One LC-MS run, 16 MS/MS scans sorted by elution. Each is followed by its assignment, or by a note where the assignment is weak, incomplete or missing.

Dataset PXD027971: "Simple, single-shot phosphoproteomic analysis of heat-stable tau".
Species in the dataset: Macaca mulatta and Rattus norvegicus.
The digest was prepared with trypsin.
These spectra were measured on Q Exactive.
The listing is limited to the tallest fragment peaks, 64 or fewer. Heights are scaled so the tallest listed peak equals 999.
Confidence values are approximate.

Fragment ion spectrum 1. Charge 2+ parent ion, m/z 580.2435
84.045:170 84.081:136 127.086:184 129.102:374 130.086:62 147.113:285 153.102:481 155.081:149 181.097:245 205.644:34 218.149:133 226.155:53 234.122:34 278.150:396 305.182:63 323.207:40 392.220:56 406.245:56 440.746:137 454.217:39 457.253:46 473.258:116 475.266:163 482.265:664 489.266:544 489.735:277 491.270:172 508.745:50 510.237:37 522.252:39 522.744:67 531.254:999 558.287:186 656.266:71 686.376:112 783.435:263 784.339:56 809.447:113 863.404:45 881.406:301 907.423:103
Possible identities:
1) T(+79.97)PPKS(+79.97)PSSAK [98%]
Assigned peaks: parent-H3PO4 2+ (531.254); y5 (489.266); b3-H3PO4 (278.150); y1-H2O (129.102); y8 (881.406); y1 (147.113); y9 2+ (489.735); y8-H3PO4 (783.435); b2-H3PO4 (181.097); y6-H3PO4 (558.287); y9-H3PO4 2+ (440.746); imm. K-NH3 (84.081); y2 (218.149); y7-H3PO4 (686.376); y6 (656.266); y3 (305.182); y1-NH3 (130.086); b4-H3PO4 (406.245); internal-PK (226.155); y8-H2O (863.404); internal-PPK (323.207)

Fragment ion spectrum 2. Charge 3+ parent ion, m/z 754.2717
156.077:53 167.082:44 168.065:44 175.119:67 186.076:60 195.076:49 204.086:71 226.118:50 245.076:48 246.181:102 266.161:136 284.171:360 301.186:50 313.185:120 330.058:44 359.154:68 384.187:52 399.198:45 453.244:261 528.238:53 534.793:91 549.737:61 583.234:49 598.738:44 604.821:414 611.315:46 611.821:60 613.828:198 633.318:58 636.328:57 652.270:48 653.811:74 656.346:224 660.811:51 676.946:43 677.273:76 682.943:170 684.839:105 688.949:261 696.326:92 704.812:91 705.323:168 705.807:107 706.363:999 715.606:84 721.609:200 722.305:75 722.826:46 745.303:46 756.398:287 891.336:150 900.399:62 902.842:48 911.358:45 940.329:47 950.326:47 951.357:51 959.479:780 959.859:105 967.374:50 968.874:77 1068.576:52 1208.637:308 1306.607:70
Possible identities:
1) KDDSHS(+79.97)AEDS(+79.97)EDEKEDHK [55%]
2) KDDS(+79.97)HSAEDS(+79.97)EDEKEDHK [45%]
Same sequence; the site is what is uncertain.
Assigned peaks for the leading candidate: y2 (284.171); y5 (656.346); parent-H3PO4 3+ (721.609); y2-H2O (266.161); b3 (359.154); y7 (900.399); y9-H3PO4 2+ (549.737); y4 (528.238); y6-H2O 2+ (384.187); b9-H3PO4 (967.374); b2-H2O (226.118); y15-H3PO4 2+ (902.842); b6-H3PO4 (652.270); b16-H3PO4 2+ (940.329); b8 (950.326); y3 (399.198); y9 2+ (598.738)

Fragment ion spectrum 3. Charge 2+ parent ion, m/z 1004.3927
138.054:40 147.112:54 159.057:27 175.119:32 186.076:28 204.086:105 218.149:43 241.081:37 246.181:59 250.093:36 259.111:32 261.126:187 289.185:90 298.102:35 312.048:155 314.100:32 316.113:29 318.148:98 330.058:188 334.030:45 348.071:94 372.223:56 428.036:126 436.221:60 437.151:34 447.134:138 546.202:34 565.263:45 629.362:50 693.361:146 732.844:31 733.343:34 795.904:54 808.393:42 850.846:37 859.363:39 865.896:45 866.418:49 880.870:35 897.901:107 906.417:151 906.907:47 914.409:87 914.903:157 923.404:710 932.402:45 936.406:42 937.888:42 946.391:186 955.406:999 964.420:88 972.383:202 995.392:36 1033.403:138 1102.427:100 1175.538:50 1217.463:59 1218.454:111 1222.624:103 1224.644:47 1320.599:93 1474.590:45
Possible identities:
1) DSEDVSERDS(+79.97)DKEM(+15.99)AAK [90%]
2) DSEDVS(+79.97)ERDSDKEM(+15.99)AAK [5%]
Same sequence; the site is what is uncertain.
Assigned peaks for the leading candidate: parent-H3PO4 2+ (955.406); y6 (693.361); b9 (1033.403); b4 (447.134); b10-H3PO4 (1102.427); y3 (289.185); y4 (436.221); y4-CH4SO (372.223); y1 (147.112); y6-CH4SO (629.362); y5 (565.263); b13-H3PO4 (1474.590); y2 (218.149); parent-H2O 2+ (995.392); b5 (546.202); b3-H2O (314.100)

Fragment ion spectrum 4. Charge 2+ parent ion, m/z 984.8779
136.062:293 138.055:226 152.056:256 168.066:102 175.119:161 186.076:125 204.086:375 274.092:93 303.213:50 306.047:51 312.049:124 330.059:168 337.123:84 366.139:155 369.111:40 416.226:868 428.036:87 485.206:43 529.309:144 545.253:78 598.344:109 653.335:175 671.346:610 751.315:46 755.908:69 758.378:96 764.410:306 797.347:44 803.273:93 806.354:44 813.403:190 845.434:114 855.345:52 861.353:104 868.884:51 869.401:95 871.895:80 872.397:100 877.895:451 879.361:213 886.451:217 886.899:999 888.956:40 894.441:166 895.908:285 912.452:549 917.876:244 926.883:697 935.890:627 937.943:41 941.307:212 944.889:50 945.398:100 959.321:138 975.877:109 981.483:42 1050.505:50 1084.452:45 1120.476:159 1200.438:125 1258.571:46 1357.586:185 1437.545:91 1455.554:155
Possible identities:
1) SGDRS(+79.97)GYSS(+79.97)PGSPGTPGSR [60%]
2) SGDRSGY(+79.97)SS(+79.97)PGSPGTPGSR [15%]
3) SGDRSGYS(+79.97)S(+79.97)PGSPGTPGSR [10%]
4) SGDRS(+79.97)GYSSPGS(+79.97)PGTPGSR [5%]
Same sequence; the site is what is uncertain.
Assigned peaks for the leading candidate: y4 (416.226); parent-H3PO4 2+ (935.890); y7 (671.346); y10 (912.452); y7-H2O (653.335); y10-H2O (894.441); y1 (175.119); b15-H3PO4 (1455.554); b9-H3PO4 (959.321); b12-H3PO4 (1200.438); parent-H2O 2+ (975.877); y8 (758.378); b7 (803.273); y16-H3PO4 2+ (806.354); b5-H3PO4 (485.206)

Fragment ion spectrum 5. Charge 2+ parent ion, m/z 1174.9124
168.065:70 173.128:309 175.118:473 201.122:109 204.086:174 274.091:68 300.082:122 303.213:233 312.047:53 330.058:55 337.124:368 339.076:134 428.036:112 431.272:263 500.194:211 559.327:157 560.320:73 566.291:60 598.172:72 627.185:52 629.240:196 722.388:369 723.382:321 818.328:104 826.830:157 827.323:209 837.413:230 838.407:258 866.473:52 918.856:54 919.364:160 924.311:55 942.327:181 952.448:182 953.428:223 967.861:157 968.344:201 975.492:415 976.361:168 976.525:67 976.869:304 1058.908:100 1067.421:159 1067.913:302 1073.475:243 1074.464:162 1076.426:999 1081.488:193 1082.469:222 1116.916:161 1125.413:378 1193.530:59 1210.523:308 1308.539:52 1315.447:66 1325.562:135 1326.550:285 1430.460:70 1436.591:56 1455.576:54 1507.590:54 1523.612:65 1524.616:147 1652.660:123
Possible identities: no reliable match

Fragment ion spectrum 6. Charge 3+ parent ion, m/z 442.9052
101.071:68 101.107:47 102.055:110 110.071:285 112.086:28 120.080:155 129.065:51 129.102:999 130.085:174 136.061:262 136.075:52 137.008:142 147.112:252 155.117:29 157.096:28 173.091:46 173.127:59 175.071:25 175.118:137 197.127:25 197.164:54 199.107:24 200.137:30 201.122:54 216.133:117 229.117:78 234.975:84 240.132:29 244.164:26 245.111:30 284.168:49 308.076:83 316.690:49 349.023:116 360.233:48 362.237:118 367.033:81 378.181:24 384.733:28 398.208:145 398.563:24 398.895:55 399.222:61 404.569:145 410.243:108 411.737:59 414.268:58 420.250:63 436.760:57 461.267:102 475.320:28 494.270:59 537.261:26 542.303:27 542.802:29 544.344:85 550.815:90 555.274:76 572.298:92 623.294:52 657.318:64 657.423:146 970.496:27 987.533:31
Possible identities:
1) KLDSQIS(+79.97)LSKK [99%]
Assigned peaks: y1-H2O (129.102); y1 (147.112); y1-NH3 (130.085); y6-H3PO4 (657.423); y3 (362.237); parent-H3PO4 3+ (410.243); b5 (572.298); y10-H3PO4 2+ (550.815); y5-H3PO4 (544.344); b5-NH3 (555.274); imm. Q (101.071); y9-H3PO4 2+ (494.270); y8-H3PO4 2+ (436.760); a1 (101.107); y9-H3PO4 (987.533); y4 (475.320); y8 (970.496)

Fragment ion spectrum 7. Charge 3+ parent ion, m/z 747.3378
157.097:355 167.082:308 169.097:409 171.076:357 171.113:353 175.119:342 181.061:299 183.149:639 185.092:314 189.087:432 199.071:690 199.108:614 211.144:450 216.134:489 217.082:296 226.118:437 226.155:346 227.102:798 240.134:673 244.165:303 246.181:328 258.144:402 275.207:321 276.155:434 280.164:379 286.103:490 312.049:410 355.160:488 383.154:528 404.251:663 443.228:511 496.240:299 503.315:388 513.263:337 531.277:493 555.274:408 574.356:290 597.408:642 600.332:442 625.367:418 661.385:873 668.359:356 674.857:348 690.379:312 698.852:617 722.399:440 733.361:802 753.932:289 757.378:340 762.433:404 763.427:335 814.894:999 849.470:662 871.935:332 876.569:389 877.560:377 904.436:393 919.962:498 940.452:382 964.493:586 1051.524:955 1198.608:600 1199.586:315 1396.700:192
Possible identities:
1) ESSPLYS(+79.97)PTFSDSTSAVKEK [99%]
Assigned peaks: y15-H3PO4 2+ (814.894); y10 (1051.524); y6 (661.385); y14-H3PO4 2+ (733.361); b2-H2O (199.071); y3 (404.251); y8 (849.470); internal-PL-CO (183.149); y13 2+ (698.852); internal-PT (199.108); y11 (1198.608); y9 (964.493); b4-H2O (383.154); y17-H3PO4 2+ (919.962); b3-H2O (286.103); internal-PL (211.144); y2 (276.155); a2 (189.087); y7 (762.433); y2-H2O (258.144); y4 (503.315); internal-SP-CO (157.097); internal-AV (171.113); internal-SP (185.092); internal-SP-H2O (167.082); b5-H2O (496.240); b2 (217.082); y5 (574.356); y13 (1396.700)

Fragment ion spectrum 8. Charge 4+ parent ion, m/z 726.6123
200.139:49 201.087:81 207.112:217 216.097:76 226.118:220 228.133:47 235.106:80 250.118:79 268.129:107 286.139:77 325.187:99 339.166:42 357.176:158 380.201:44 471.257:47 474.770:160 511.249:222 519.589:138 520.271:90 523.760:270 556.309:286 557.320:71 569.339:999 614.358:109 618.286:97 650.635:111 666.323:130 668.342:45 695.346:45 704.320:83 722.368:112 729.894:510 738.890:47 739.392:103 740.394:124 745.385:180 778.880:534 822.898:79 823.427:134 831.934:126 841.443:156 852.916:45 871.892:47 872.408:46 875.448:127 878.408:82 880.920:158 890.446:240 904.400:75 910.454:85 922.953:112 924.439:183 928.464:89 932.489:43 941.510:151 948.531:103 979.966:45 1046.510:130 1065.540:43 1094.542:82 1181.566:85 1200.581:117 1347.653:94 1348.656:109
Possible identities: none found

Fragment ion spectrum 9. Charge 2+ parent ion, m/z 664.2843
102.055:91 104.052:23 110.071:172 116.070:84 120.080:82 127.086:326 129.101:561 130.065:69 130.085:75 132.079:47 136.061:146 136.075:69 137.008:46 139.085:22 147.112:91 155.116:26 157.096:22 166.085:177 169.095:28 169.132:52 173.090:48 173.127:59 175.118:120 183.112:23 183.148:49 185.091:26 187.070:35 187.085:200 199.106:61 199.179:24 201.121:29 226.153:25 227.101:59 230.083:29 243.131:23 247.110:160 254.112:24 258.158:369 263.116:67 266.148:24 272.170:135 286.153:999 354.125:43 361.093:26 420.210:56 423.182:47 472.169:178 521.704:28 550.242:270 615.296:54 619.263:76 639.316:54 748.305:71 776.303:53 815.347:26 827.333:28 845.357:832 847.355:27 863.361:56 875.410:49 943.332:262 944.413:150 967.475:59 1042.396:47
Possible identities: unidentified

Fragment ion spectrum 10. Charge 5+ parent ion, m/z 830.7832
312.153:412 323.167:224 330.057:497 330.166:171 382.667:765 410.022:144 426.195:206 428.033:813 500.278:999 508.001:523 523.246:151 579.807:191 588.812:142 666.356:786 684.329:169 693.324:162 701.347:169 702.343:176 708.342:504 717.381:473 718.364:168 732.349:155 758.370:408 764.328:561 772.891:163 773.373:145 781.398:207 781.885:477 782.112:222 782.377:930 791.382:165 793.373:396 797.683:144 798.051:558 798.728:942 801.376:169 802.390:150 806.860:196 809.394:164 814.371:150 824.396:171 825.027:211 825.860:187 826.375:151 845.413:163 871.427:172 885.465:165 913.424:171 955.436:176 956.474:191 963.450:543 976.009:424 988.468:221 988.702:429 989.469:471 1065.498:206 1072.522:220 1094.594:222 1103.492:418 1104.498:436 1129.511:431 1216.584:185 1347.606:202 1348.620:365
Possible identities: no confident match

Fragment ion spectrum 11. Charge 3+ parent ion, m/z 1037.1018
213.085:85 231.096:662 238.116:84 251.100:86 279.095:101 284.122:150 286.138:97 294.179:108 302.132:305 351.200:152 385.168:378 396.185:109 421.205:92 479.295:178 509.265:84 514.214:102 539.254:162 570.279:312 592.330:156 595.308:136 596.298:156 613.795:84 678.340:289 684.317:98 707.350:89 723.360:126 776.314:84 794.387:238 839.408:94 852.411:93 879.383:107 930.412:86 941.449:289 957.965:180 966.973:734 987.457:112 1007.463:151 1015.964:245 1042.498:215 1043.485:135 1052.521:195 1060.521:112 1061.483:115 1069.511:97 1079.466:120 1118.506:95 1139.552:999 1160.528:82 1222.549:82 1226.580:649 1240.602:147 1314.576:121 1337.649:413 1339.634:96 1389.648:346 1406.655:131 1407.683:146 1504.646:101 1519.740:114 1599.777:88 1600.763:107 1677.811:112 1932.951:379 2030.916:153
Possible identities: no peptide assigned

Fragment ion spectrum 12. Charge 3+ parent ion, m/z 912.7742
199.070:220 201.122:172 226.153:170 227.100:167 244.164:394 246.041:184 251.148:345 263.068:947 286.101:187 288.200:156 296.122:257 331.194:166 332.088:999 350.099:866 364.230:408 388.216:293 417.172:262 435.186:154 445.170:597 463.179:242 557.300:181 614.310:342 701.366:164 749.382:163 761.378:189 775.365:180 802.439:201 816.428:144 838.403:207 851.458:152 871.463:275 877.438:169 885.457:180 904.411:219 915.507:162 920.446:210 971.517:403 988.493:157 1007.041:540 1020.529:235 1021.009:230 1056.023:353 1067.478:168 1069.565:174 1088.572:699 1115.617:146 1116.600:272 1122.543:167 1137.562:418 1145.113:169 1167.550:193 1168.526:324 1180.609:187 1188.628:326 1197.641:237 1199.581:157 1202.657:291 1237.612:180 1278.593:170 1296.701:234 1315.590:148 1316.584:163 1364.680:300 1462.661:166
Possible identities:
1) DM(+15.99)SLYASLTSEKVQSLEGEKLS(+79.97)PK [90%]
Assigned peaks: b3-H2O (332.088); b2 (263.068); b3 (350.099); y20-H3PO4 2+ (1088.572); b4-H2O (445.170); y19-H3PO4 2+ (1007.041); y20 2+ (1137.562); y18-H3PO4 2+ (971.517); y2 (244.164); y19 2+ (1056.023); y22-H3PO4 2+ (1188.628); y16-H3PO4 2+ (871.463); b4 (463.179); y11-H3PO4 (1197.641); y18 2+ (1020.529); y12-H3PO4 (1296.701); b2-CH4SO (199.070); y16 2+ (920.446); y7 (838.403); y10 (1167.550); b3-CH4SO (286.101); y22 2+ (1237.612); y10-H3PO4 (1069.565); internal-SL (201.122); y11-NH3 (1278.593); y2-H2O (226.153); y21-H3PO4 2+ (1145.113); b10-H2O (1067.478); a4 (435.186)

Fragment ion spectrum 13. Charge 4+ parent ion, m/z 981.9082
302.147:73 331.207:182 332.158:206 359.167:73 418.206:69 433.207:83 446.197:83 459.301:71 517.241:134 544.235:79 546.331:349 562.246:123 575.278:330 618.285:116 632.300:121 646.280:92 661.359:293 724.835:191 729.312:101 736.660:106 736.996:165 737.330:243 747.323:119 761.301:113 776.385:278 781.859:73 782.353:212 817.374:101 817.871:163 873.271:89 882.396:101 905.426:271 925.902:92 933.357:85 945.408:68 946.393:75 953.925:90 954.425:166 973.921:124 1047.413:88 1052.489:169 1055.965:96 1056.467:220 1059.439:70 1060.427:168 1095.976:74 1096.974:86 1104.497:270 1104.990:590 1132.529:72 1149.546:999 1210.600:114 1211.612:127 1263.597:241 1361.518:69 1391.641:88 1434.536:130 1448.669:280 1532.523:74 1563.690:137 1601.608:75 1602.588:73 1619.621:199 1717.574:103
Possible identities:
1) GQPYATEWS(+79.97)DDESGNPFGGSEANGGANPFEDDSKGVR [60%]
2) GQPYATEWSDDES(+79.97)GNPFGGSEANGGANPFEDDSKGVR [40%]
Same sequence; the site is what is uncertain.
Assigned peaks for the leading candidate: y10 (1149.546); y22 2+ M+1 (1104.990); y5 (546.331); y10 2+ (575.278); y6 (661.359); y14 (1448.669); y7 (776.385); y8 (905.426); y22 2+ (1104.497); y22 3+ M+2 (737.330); y11 (1263.597); y21 2+ M+1 (1056.467); internal-PYA (332.158); b15-H3PO4 (1619.621); y14 2+ (724.835); y3 (331.207); y9 (1052.489); y19 2+ M+1 (954.425); y22 3+ M+1 (736.996); y16 2+ M+1 (817.871); b5 (517.241); y20-NH3 2+ (973.921); internal-PYATE (562.246); y11 2+ (632.300); b7 (747.323); b6 (618.285); y22 3+ (736.660); b15 (1717.574); b7-H2O (729.312); y16 2+ (817.374); y21 2+ (1055.965); y19 2+ (953.925); y13 (1391.641); internal-PYAT (433.207); b4 (446.197); y22-NH3 2+ (1095.976); y15 2+ (781.859); internal-PFG (302.147); internal-NPF (359.167); y10-NH3 (1132.529); y4 (459.301); a4 (418.206); b12-H3PO4 (1361.518); y19-NH3 2+ (945.408)

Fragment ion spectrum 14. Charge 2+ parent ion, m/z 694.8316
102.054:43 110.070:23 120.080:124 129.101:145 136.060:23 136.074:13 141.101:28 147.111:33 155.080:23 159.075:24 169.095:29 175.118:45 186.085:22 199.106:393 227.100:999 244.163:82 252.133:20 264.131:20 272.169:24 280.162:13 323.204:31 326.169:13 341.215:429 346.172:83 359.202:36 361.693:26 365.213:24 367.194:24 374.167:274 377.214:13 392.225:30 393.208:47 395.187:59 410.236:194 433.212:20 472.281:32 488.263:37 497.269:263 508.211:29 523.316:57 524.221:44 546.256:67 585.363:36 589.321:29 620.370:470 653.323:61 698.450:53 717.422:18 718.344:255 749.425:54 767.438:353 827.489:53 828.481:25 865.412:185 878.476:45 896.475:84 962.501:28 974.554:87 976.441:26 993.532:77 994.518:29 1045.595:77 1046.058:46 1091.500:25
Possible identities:
1) DLS(+79.97)PMRHLSPR [50%]
Assigned peaks: y8 2+ (497.269); y7 (896.475); y8 (993.532); b4-H3PO4 (395.187); y7-H2O (878.476); y1 (175.118); y8-H2O 2+ (488.263); y3 (359.202); y4 (472.281); y2 (272.169); imm. H (110.070)

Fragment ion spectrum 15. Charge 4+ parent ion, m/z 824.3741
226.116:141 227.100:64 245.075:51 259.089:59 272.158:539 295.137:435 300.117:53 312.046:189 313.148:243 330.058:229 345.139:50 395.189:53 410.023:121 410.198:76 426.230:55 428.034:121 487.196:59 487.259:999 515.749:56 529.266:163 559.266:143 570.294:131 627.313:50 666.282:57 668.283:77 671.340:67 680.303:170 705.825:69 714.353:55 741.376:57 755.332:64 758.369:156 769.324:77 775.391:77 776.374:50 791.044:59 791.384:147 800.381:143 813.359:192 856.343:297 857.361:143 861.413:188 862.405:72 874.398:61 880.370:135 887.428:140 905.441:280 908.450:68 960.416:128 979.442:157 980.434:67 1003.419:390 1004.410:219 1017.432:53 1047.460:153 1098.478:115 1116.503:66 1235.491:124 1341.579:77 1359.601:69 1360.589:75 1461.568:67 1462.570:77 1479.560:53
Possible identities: not identified

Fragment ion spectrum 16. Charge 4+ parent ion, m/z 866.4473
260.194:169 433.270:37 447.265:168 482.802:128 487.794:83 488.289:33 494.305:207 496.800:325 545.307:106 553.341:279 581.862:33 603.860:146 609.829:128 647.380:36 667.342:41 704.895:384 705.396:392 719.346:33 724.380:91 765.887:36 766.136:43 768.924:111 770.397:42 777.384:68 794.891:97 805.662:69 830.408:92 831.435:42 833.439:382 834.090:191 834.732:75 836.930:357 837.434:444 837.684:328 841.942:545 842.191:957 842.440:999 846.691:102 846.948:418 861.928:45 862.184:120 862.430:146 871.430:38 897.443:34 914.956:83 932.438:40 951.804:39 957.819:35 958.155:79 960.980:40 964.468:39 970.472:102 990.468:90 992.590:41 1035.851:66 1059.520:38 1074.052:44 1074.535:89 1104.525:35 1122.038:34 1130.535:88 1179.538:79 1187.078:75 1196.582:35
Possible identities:
1) RRPTPATLVLTSDQSS(+79.97)PEIDEDRIPNPHLK [85%]
Assigned peaks: parent-H3PO4 4+ M+2 (842.440); parent-H3PO4 4+ M+1 (842.191); parent-H3PO4 4+ (841.942); y14 2+ M+1 (837.434); b16-H3PO4 2+ (846.948); y6 (705.396); b13 2+ (704.895); y14 2+ (836.930); b9 2+ (496.800); b10 2+ (553.341); y4 (494.305); y2 (260.194); b8 2+ (447.265); parent-NH3 4+ M+1 (862.430); b11 2+ (603.860); y10 2+ (609.829); parent-NH3 4+ (862.184); b14 2+ (768.924); y9 2+ (545.307); b26 3+ (990.468); y20-H3PO4 2+ (1130.535); y16-H3PO4 2+ (914.956); y8 2+ (487.794); y21-H3PO4 2+ (1187.078); parent-H2O 4+ (861.928); b20-H3PO4 2+ (1074.052); y11 2+ (667.342); b9 (992.590); y15-H3PO4 2+ (871.430); b12 2+ (647.380); b9-NH3 2+ (488.289)